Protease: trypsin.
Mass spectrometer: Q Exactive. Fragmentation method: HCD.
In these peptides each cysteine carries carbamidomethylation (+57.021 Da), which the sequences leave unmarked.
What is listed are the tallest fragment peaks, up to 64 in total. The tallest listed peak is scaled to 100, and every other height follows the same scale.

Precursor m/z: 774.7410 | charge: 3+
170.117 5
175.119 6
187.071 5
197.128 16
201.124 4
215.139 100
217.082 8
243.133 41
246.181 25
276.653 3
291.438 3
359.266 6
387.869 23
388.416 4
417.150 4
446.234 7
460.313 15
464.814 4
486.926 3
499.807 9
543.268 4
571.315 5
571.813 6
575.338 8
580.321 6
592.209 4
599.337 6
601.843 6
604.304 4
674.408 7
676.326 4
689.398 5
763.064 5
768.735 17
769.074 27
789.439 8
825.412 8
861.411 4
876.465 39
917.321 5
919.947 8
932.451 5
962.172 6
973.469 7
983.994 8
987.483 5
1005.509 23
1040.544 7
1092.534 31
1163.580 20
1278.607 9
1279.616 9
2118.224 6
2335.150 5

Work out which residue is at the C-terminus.
Lysine (K).

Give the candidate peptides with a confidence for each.
EILKDKFGIDASESDVDTIVK (99%)

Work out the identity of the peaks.
y2	246.18
y3	359.27
y4	460.31
y5	575.34
y6	674.41
y7	789.44
y8	876.47
y9	1005.51
y10	1092.53
y11	1163.58
y12	1278.61
y17++	919.95
y18++	983.99
y19++	1040.54
b2	243.13
b5	599.34
b10++	580.32
b10-H2O++	571.32
b10-NH3++	571.81
b18-H2O++	973.47
a2	215.14
precursor-H2O+++	768.74
precursor-NH3+++	769.07
int. DA	187.07
int. SE	217.08
y12 iso1	1279.62

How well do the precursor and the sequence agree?
The theoretical m/z is 774.7407, which gives an error of +0.4 ppm.

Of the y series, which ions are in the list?
y2, y3, y4, y5, y6, y7, y8, y9, y10, y11, y12, y17, y18 and y19.